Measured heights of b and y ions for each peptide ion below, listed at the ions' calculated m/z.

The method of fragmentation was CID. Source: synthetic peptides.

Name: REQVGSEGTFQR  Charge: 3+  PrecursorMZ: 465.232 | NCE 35
152.092; 1 "y2++"
175.119; 15 "y1"
225.627; 8 "y3++"
257.143; 14 "b4++"
276.150; 19 "y4++"
285.653; 22 "b5++"
286.151; 22 "b2"
303.178; 22 "y2"
304.661; 20 "y5++"
329.169; 40 "b6++"
369.182; 19 "y6++"
393.691; 100 "b7++"
412.698; 26 "y7++"
414.210; 27 "b3"
422.201; 43 "b8++"
441.209; 25 "y8++"
450.246; 94 "y3"
472.725; 29 "b9++"
490.743; 6 "y9++"
513.278; 37 "b4"
546.259; 17 "b10++"
551.294; 29 "y4"
570.299; 50 "b5"
608.315; 81 "y5"
610.289; 46 "b11++"
619.294; 7 "y11++"
657.331; 28 "b6"
737.358; 6 "y6"
786.374; 24 "b7"
824.390; 4 "y7"
843.396; 2 "b8"
881.411; 2 "y8"
944.443; 2 "b9"
980.480; 1 "y9"

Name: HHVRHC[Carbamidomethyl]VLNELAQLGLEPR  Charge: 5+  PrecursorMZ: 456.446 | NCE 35
136.589; 1 "y2++"
138.066; 1 "b2++"
175.119; 2 "y1"
187.600; 1 "b3++"
201.111; 2 "y3++"
223.123; 1 "b5+++"
257.653; 5 "y4++"
272.172; 20 "y2"
275.125; 1 "b2"
276.466; 1 "b6+++"
286.164; 11 "y5++"
309.489; 2 "b7+++"
334.180; 1 "b5++"
342.706; 25 "y6++"
347.184; 8 "b8+++"
374.194; 2 "b3"
385.198; 8 "b9+++"
401.214; 31 "y3"
406.735; 6 "y7++"
414.196; 3 "b6++"
428.212; 76 "b10+++"
442.253; 100 "y8++"
463.730; 5 "b7++"
465.907; 33 "b11+++"
489.586; 57 "b12+++"
514.298; 31 "y4"
520.272; 5 "b8++"
532.272; 59 "b13+++"
563.317; 3 "y10++"
569.967; 22 "b14+++"
571.320; 69 "y5"
577.293; 2 "b9++"
583.642; 10 "y15+++"
588.974; 51 "b15+++"
620.338; 6 "y11++"
626.669; 10 "b16+++"
635.676; 2 "y16+++"
641.815; 31 "b10++"
667.354; 1 "b5"
668.698; 1 "y17+++"
669.683; 1 "b17+++"
684.404; 17 "y6"
698.357; 12 "b11++"
714.385; 1 "y18+++"
726.414; 1 "y13++"
733.875; 8 "b12++"
797.905; 14 "b13++"
806.430; 1 "y14++"
812.462; 1 "y7"
827.384; 1 "b6"
854.447; 1 "b14++"
874.959; 1 "y15++"
882.957; 4 "b15++"
883.500; 4 "y8"
939.499; 1 "b16++"
996.584; 1 "y9"
1039.537; 1 "b8"

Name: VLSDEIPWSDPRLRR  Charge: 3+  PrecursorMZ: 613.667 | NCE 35
175.119; 1 "y1"
213.160; 3 "b2"
300.192; 1 "b3"
331.220; 1 "y2"
349.233; 14 "y5++"
406.746; 1 "y6++"
415.219; 1 "b4"
444.304; 1 "y3"
450.262; 1 "y7++"
543.302; 4 "y8++"
544.261; 2 "b5"
591.828; 25 "y9++"
600.405; 1 "y4"
648.370; 5 "y10++"
657.345; 4 "b6"
697.458; 2 "y5"
698.349; 1 "b12++"
712.891; 8 "y11++"
754.398; 1 "b7"
770.405; 9 "y12++"
812.485; 1 "y6"
813.921; 100 "y13++"
832.941; 1 "b14++"
870.463; 5 "y14++"
899.517; 1 "y7"
940.477; 1 "b8"
1027.510; 1 "b9"
1142.536; 2 "b10"

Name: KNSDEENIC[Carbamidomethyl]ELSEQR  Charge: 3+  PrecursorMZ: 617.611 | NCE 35
175.119; 1 "y1"
216.614; 1 "y3++"
223.106; 1 "b4++"
243.145; 1 "b2"
260.130; 1 "y4++"
287.627; 1 "b5++"
303.178; 19 "y2"
316.672; 5 "y5++"
330.177; 1 "b3"
352.148; 1 "b6++"
381.193; 3 "y6++"
409.170; 7 "b7++"
432.220; 37 "y3"
445.204; 3 "b4"
461.208; 41 "y7++"
517.750; 13 "y8++"
519.252; 100 "y4"
545.727; 18 "b9++"
574.247; 8 "b5"
574.772; 8 "y9++"
610.248; 2 "b10++"
632.336; 38 "y5"
639.293; 2 "y10++"
666.790; 90 "b11++"
703.289; 7 "b6"
710.306; 43 "b12++"
761.328; 40 "y12++"
761.379; 40 "y6"
774.828; 21 "b13++"
804.844; 1 "y13++"
817.332; 34 "b7"
838.857; 28 "b14++"
861.865; 1 "y14++"
921.409; 48 "y7"
930.416; 29 "b8"
1034.494; 1 "y8"
1090.447; 5 "b9"
1148.536; 1 "y9"
1219.490; 4 "b10"
1332.574; 1 "b11"
1419.606; 1 "b12"
1548.648; 1 "b13"

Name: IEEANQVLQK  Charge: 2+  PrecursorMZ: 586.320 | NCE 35
243.134; 37 "b2"
275.171; 15 "y2"
308.195; 1 "y5++"
365.216; 1 "y6++"
372.177; 11 "b3"
388.255; 31 "y3"
443.214; 12 "b4"
465.256; 12 "y8++"
487.324; 23 "y4"
529.777; 12 "y9++"
557.257; 12 "b5"
615.382; 11 "y5"
685.315; 10 "b6"
729.425; 33 "y6"
784.384; 18 "b7"
800.462; 31 "y7"
897.468; 11 "b8"
929.505; 100 "y8"
1025.526; 22 "b9"
1058.548; 4 "y9"

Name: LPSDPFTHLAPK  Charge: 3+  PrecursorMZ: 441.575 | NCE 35
147.113; 1 "y1"
158.105; 1 "y3++"
211.144; 13 "b2"
244.166; 8 "y2"
283.176; 5 "y5++"
298.176; 1 "b3"
315.203; 5 "y3"
333.700; 2 "y6++"
407.235; 1 "y7++"
413.203; 51 "b4"
428.287; 6 "y4"
448.219; 3 "b8++"
455.761; 100 "y8++"
504.761; 5 "b9++"
510.256; 1 "b5"
513.274; 5 "y9++"
540.280; 8 "b10++"
556.790; 66 "y10++"
565.346; 4 "y5"
588.806; 2 "b11++"
605.317; 97 "y11++"
657.324; 2 "b6"
666.393; 8 "y6"
758.372; 1 "b7"
813.462; 2 "y7"
895.431; 1 "b8"
910.515; 4 "y8"
1008.515; 1 "b9"
1025.542; 1 "y9"
1079.552; 1 "b10"
1112.573; 1 "y10"

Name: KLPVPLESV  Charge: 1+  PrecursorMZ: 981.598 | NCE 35
334.161; 2 "y3"
339.239; 1 "b3"
438.307; 14 "b4"
447.245; 1 "y4"
535.360; 1 "b5"
544.298; 100 "y5"
643.366; 3 "y6"
648.444; 5 "b6"
740.419; 71 "y7"
777.487; 21 "b7"
853.503; 19 "y8"
864.519; 12 "b8"